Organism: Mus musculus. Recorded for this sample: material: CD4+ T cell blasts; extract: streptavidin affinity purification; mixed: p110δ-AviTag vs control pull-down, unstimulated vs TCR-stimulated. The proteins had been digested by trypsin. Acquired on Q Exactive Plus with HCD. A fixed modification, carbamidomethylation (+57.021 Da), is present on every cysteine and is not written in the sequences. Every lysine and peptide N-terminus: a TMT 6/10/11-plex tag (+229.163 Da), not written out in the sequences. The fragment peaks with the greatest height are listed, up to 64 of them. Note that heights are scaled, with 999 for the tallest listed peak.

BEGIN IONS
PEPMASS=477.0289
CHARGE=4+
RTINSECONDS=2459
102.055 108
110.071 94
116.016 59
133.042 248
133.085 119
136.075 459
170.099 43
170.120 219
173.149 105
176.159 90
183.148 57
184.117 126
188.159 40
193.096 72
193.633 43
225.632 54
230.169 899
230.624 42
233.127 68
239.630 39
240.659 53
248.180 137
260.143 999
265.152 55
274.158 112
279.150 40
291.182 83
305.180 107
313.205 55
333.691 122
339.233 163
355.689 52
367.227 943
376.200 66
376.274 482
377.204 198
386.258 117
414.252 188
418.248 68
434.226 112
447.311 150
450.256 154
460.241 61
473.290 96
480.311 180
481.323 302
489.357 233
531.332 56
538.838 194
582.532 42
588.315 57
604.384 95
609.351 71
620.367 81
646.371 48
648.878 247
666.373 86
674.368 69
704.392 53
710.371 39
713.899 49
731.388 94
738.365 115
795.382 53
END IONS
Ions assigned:
* 376.274 = y1 +K
* 489.357 = y2 +L
* 604.384 = y3 +D
* 481.323 = y4^2 +K
* 538.838 = y5^2 +D
* 620.367 = y6^2 +Y
* 648.878 = y7^2 +G
* 367.227 = b1 +H
* 184.117 = b1^2
* 480.311 = b2 +L
* 240.659 = b2^2
* 609.351 = b3 +E
* 305.180 = b3^2
* 666.373 = b4 +G
* 333.691 = b4^2
* 704.392 = y8-18^2
* 339.233 = a1
* 473.290 = internal-DK
* 588.315 = internal-DKD
* 102.055 = immonium E
* 110.071 = immonium H
* 136.075 = immonium Y
* 230.169 = intact tag
Sequences that fit: {"HLEGYDKDLK": "very high, 99%"}
Modified residues: only the fixed ones
Formula: C78[13C]12H144N17[15N]3O24
Error: -5.8 ppm
Intensity explained: 54%
Bond coverage: 9 of 9
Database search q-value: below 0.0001
Taxon: Mus musculus
Order taken from the database: none